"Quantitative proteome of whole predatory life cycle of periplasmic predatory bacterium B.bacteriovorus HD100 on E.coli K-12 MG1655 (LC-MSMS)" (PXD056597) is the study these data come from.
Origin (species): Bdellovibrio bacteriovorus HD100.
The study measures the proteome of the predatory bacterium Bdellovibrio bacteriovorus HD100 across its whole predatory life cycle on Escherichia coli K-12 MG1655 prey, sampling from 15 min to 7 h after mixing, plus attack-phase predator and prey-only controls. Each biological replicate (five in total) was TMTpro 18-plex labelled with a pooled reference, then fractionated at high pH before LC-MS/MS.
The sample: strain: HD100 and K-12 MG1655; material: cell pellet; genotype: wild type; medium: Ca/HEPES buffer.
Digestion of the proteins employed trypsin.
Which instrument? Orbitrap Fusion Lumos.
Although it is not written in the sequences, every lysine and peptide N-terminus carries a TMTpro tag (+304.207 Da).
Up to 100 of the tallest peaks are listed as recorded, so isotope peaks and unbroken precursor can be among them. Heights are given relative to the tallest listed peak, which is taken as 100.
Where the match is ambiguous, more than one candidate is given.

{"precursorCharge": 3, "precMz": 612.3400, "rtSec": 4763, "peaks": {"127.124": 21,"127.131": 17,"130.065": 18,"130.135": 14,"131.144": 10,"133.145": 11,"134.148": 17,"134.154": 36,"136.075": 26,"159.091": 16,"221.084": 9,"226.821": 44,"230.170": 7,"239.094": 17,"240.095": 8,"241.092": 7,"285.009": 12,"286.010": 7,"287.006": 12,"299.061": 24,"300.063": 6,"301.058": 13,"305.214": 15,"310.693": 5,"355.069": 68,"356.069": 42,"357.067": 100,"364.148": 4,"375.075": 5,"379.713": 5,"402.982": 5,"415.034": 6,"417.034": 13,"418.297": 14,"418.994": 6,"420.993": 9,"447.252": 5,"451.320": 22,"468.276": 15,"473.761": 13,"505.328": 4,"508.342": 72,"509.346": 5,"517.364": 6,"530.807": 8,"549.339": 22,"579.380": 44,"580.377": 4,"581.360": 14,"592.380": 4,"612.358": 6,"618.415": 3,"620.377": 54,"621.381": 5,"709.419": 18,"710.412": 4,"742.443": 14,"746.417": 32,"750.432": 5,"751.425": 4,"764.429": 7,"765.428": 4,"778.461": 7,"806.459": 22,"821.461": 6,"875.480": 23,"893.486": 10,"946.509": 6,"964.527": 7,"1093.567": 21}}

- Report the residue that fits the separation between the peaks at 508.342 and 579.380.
  The spacing comes out at 71.038. That corresponds to alanine (A), residue mass 71.037.

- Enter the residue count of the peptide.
  11 residues.

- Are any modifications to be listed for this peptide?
  Negative.

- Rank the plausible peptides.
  {"IMAWSAEYAGK": 0.99}

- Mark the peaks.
  - 127.124: reporter
- 127.131: reporter
- 130.135: reporter
- 131.144: reporter
- 133.145: reporter
- 134.148: reporter
- 134.154: reporter
- 136.075: imm. Y
- 159.091: imm. W
- 305.214: tag ion
- 364.148: int. AEY
- 418.297: b1
- 451.320: y1
- 508.342: y2
- 509.346: y2 M+1
- 549.339: b2
- 579.380: y3
- 592.380: a3
- 620.377: b3
- 621.381: b3 M+1
- 742.443: y4
- 778.461: a4
- 806.459: b4
- 875.480: b5-H2O
- 893.486: b5
- 946.509: b6-H2O
- 964.527: b6
- 1093.567: b7